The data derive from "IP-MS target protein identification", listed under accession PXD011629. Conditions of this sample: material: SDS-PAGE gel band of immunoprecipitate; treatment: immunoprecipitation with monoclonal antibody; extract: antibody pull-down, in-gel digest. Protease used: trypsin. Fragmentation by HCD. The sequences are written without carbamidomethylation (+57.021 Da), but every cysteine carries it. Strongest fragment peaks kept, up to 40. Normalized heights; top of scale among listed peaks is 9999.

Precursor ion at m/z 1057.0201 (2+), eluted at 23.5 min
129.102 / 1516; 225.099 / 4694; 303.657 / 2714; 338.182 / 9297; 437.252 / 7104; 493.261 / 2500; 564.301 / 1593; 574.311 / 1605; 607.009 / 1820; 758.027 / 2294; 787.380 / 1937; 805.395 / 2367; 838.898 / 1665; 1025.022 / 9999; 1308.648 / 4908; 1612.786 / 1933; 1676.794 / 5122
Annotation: y1-H2O (129.102), b2 (225.099), b3 (338.182), b4 (437.252), y5 (493.261), y6 (564.301), b5 (574.311), b8-H2O (787.380), b8 (805.395), y18^2+ (838.898), parent-CH4SO^2+ (1025.022), y14 (1308.648), y18-CH4SO (1612.786), y18 (1676.794)
First choice: SHLVHGSSPGVM[Oxidation]GTSVATSASK - 0.90
Modifications: oxidation on M12
Molecular formula: C87H145N27O32S
Backbone bonds with an ion: 7 of 21
Taxon: Homo sapiens
Precursor neutral mass: 2112.026 Da
Order taken from the database: S1-H2, G6-S8, P9-V16, T18-K22